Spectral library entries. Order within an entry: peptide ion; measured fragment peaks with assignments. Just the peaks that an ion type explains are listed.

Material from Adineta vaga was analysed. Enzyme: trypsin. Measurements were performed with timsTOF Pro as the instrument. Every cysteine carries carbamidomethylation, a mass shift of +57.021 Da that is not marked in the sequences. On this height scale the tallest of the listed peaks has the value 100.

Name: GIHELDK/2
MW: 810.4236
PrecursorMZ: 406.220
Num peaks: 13
308.173 44 b3
321.167 50 y5^2
375.220 17 y3
377.707 43 y6^2
409.220 20 a4
437.215 40 b4
486.262 25 y4-H2O
495.220 92 int HELD
504.268 60 y4
550.303 23 b5
623.313 19 y5-H2O
641.329 100 y5
665.323 37 b6
Reliability: 98%

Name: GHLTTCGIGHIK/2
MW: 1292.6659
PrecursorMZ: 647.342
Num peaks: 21
260.197 9 y2
290.162 9 b3-H2O
308.172 35 b3
397.256 15 y3
409.222 23 b4
454.280 46 y4
508.742 9 b10-H2O^2
517.748 30 b10^2
624.383 15 y6
638.335 29 precursor-H2O^2
638.834 36 precursor-NH3^2
699.320 14 a7
727.318 39 b7
784.411 12 y7
812.408 18 a8
840.404 42 b8
885.459 52 y8
897.423 34 b9
986.508 100 y9
1034.487 10 b10
1099.589 83 y10
Reliability: 99%

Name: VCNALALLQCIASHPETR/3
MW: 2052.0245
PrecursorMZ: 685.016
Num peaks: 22
346.119 21 int CNA
370.209 26 int NALA
374.150 21 b3
445.187 35 b4
502.262 92 y4
591.277 30 y10-NH3^2
599.788 21 y10^2
639.320 36 y5
656.326 63 y11^2
712.872 26 y12^2
713.374 33 y12^2 M+1
726.352 37 y6
748.390 34 y13^2
797.388 100 y7
804.929 27 y14^2
840.450 29 y15^2
897.480 45 y16^2
897.974 57 y16^2 M+1
910.472 50 y8
1070.501 43 y9
1198.559 18 y10
1199.564 24 y10 M+1
Reliability: 99%